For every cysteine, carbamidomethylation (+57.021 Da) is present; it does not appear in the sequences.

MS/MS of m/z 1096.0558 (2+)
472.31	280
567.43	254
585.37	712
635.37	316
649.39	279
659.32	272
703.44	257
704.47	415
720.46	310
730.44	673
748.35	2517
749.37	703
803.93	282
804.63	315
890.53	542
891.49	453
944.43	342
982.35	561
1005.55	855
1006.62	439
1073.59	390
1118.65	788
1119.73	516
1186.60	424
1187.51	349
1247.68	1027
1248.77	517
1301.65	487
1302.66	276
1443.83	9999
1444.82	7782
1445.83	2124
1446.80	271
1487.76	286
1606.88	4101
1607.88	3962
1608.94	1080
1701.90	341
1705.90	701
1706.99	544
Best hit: LDAGEVYPVEIDGETIELTK
Reliability: 99%
Other possibilities: n/a
Precursor error: +1.2 ppm | Bonds covered: 9 of 19 | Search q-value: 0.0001 | Organism: Eubacterium limosum | Observed mass: 2190.097 Da | Stretches of unproven order: L1-E5, P8-V9, G13-E14, T15-I16, E17-K20
Matched peaks: 472.31 y(4)-H2O | 567.43 b(6)-H2O | 704.47 y(6) | 720.46 a(7) | 730.44 b(7)-H2O | 748.35 b(7) | 749.37 b(7) isotope | 803.93 y(14)(2+) | 890.53 y(8) | 944.43 b(9) | 1005.55 y(9) | 1006.62 y(9) isotope | 1073.59 b(10) | 1118.65 y(10) | 1119.73 y(10) isotope | 1186.60 b(11) | 1187.51 b(11) isotope | 1247.68 y(11) | 1248.77 y(11) isotope | 1301.65 b(12) | 1302.66 b(12) isotope | 1443.83 y(13) | 1444.82 y(13) isotope | 1487.76 b(14) | 1606.88 y(14) | 1607.88 y(14) isotope | 1701.90 b(16) | 1705.90 y(15) | 1706.99 y(15) isotope

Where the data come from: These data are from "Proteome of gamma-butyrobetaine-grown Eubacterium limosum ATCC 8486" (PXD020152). Organism of origin: Eubacterium limosum. Cells lysed (RIPA, urea/thiourea), TCA precipitated, reduced, alkylated, trypsin digested; online 2D LC (high-pH C18 in 8 fractions, then low-pH C18) on Orbitrap Fusion, data-dependent MS/MS. Experimental condition: strain: ATCC 8486; genome: CP019962.1; material: cells; treatment: gamma-butyrobetaine as growth substrate; dose: 50 mM; medium: defined anaerobic low salt medium. The digest was prepared with trypsin. Instrument: Orbitrap Fusion. Fragment masses are of low resolution, good to about 0.5 m/z.